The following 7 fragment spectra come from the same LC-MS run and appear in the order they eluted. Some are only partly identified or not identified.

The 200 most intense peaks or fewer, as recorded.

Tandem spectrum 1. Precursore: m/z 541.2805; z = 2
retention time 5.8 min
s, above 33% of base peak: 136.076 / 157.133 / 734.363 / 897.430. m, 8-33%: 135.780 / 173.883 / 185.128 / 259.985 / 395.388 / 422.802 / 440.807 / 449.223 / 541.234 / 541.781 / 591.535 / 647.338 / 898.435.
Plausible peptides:
1. ALYSEDAGKK, 90%
Mods: none
Bonds covered: 3 of 9
Protein match: Ferredoxin (CPZ25_017175, A0A4V1GME3)
Order taken from the database: A1-L2, E5-K10
Assignments:
- 647.338: y6
- 734.363: y7
- 897.430: y8
- 449.223: y8(2+)
- 185.128: b2
- 157.133: a2
- 136.076: Imm-Y
- 898.435: y8 M+1

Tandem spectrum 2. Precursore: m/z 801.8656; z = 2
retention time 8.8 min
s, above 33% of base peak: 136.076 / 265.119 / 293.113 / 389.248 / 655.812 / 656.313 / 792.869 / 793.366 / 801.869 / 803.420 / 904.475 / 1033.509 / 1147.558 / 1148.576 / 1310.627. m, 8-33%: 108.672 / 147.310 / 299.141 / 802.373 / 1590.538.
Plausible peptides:
1. EYYNETDEAVNKK, 90%
Mods: none
Bonds covered: 5 of 12
Protein match: Triosephosphate isomerase (tpiA, A0A4P9CB37)
Order taken from the database: E1-Y2, T6-V10, N11-K13
Assignments:
- 389.248: y3
- 904.475: y8
- 1033.509: y9
- 1147.558: y10
- 1310.627: y11
- 655.812: y11(2+)
- 293.113: b2
- 265.119: a2
- 792.869: precursor-18(2+)
- 801.869: precursor(2+)
- 136.076: Imm-Y
- 656.313: y11(2+) M+1
- 793.366: precursor-18(2+) M+1
- 802.373: precursor(2+) M+1

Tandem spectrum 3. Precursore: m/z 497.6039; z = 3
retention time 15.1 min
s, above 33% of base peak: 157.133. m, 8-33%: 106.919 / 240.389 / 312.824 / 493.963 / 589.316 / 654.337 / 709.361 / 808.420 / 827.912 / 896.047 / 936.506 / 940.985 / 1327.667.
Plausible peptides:
1. AIEAGIQVYNREK, 90%
Mods: none
Bonds covered: 4 of 12
Protein match: Carbon monoxide dehydrogenase (CPZ25_018700, A0A4P9CCA5)
Order taken from the database: A1-E3, A4-I6, Y9-K13
Assignments:
- 709.361: y5
- 808.420: y6
- 936.506: y7
- 589.316: y10(2+)
- 1327.667: b12-17
- 157.133: a2

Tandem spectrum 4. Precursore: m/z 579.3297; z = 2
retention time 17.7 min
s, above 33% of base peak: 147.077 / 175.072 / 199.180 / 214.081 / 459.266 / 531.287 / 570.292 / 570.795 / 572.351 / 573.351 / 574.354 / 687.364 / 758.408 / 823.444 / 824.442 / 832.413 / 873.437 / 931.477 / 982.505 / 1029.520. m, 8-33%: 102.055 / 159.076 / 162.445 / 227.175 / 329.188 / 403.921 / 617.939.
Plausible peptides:
1. LIVSDVPGTTR, 90%
Mods: none
Bonds covered: 3 of 10
Protein match: GTPase Der (der, A0A4P9C473)
Order taken from the database: S4-V6, P7-R11
Assignments:
- 531.287: y5
- 832.413: y8
- 931.477: y9
- 227.175: b2
- 199.180: a2

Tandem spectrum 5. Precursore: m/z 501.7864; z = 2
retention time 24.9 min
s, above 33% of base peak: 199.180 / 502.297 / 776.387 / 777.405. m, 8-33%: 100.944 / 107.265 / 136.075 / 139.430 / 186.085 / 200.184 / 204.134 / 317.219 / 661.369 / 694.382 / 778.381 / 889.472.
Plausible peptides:
1. LIDLMQAAK, 90%
Mods: none
Bonds covered: 3 of 8
Protein match: UPF0261 family protein (CPZ25_011265, A0A4P9CFC8)
Order taken from the database: L4-K9
Assignments:
- 661.369: y6
- 776.387: y7
- 889.472: y8
- 199.180: a2
- 200.184: a2 M+1

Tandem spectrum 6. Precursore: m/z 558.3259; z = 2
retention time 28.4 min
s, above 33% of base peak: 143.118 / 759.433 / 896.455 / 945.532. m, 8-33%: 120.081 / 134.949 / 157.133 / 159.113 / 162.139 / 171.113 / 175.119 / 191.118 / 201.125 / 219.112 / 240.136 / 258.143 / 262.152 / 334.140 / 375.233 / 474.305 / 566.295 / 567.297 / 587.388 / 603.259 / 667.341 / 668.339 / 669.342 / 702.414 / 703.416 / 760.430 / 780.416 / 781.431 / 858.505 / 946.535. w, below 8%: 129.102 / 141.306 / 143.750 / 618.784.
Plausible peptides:
1. GLSVGDIVISR, 99%
Mods: none
Bonds covered: 9 of 10
Protein match: adenosylhomocysteine nucleosidase (CPZ25_010860, A0A4V1GM25)
Order taken from the database: G1-L2
Assignments:
- 175.119: y1
- 262.152: y2
- 375.233: y3
- 474.305: y4
- 587.388: y5
- 702.414: y6
- 759.433: y7
- 858.505: y8
- 945.532: y9
- 171.113: b2
- 258.143: b3
- 240.136: b3-18
- 143.118: a2
- 201.125: int LS
- 703.416: y6 M+1
- 760.430: y7 M+1
- 946.535: y9 M+1

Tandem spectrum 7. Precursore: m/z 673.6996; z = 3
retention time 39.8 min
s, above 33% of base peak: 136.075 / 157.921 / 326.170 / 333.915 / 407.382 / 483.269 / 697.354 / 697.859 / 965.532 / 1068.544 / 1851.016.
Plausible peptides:
1. LGPLDIQTICPSHGLIWR, 60%
Assignments:
- 965.532: y8
- 483.269: y8(2+)
- 1068.544: y9
- 697.354: y12-17(2+)
- 326.170: int PLD
- 697.859: y12-17(2+) M+1

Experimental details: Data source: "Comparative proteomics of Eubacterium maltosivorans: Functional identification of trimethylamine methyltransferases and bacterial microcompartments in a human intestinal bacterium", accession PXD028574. Taxon: Eubacterium maltosivorans. Conditions of this sample: material: cells; medium: basal medium with 2.5 g/L peptone and 2.5 g/L yeast extract; time: late exponential phase. Protein digestion was performed with trypsin. MS2 spectra: HCD, acquired on Orbitrap Exploris 480.